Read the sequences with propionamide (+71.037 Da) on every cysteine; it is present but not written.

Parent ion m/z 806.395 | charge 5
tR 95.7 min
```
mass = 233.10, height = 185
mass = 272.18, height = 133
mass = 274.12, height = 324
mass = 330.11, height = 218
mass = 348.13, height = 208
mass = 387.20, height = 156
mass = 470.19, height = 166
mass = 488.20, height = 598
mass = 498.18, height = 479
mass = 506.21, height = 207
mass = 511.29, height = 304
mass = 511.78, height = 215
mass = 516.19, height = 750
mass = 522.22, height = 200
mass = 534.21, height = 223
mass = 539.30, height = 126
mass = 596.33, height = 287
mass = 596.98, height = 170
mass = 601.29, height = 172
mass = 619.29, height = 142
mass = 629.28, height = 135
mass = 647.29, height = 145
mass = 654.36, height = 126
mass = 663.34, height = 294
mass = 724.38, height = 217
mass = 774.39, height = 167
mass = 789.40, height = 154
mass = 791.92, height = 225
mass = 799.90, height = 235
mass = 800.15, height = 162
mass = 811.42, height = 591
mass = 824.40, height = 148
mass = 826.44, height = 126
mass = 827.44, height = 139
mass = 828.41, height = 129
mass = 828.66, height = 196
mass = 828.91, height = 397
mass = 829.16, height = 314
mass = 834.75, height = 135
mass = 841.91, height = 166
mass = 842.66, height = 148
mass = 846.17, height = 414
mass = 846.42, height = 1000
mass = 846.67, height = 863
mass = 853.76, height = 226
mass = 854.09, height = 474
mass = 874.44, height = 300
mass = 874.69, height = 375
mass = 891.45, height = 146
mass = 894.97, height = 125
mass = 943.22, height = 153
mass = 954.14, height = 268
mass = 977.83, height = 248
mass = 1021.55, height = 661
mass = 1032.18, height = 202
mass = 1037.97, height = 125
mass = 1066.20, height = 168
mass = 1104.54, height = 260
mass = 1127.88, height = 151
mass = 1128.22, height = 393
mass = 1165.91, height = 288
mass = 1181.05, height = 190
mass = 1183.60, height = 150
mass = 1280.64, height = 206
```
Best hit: EMSWIADTYASTIGHYDINAHACVTGKPISQGGIHGR [0.90]
Mods: only the fixed ones
Calculated monoisotopic mass: 4026.9105 Da
Matched intensity: 43%
Cleavages seen: 17 of 36
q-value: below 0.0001
Neutral mass: 4026.939 Da
What each peak is: y5 (539.30), y6 (596.33), y7 (724.38), y8 (811.42), y10 (1021.55), y10(2+) (511.29), y13(2+) (654.36), y16(2+) (826.44), y17(2+) (894.97), y17(3+) (596.98), y23(3+) (834.75), y24(3+) (853.76), y25(3+) (891.45), y27(3+) (954.14), y28(3+) (977.83), y29(3+) (1032.18), y32(3+) (1127.88), b3 (348.13), b4 (534.21), b5 (647.29), b3-H2O (330.11), b4-H2O (516.19), b5-H2O (629.28), a2 (233.10), a4 (506.21), a5 (619.29), internal-SWI (387.20), y24(3+) iso1 (854.09), y32(3+) iso1 (1128.22)

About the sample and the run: The sample was obtained from Homo sapiens. Recorded for this sample: material: cerebral cortex; clinical group: Alzheimer disease; extract: sarkosyl-insoluble fraction. Protein cleavage by trypsin. Instrument = timsTOF Pro.